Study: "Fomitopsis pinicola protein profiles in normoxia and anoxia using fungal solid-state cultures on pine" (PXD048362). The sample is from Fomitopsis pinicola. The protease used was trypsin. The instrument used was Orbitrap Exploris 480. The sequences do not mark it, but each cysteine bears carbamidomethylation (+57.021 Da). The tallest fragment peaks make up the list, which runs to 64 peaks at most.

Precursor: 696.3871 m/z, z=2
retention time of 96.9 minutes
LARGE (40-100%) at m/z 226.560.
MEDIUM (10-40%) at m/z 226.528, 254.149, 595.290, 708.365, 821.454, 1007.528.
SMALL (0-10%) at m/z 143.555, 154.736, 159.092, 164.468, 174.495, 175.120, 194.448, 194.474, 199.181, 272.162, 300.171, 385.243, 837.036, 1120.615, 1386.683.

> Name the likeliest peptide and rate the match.
1. ASLIWIIGEYAR, firm, 99%

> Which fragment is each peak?
y1 175.120
y5 595.290
y6 708.365
y7 821.454
y8 1007.528
y9 1120.615
b3 272.162
b4 385.243
b3-H2O 254.149
internal IW 300.171
imm W 159.092

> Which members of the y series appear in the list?
y1, y5, y6, y7, y8 and y9.

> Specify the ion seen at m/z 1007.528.
What appears at m/z 1007.528 is y8, namely the last 8 residues (WIIGEYAR), charge 1+.

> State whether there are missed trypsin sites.
There are none.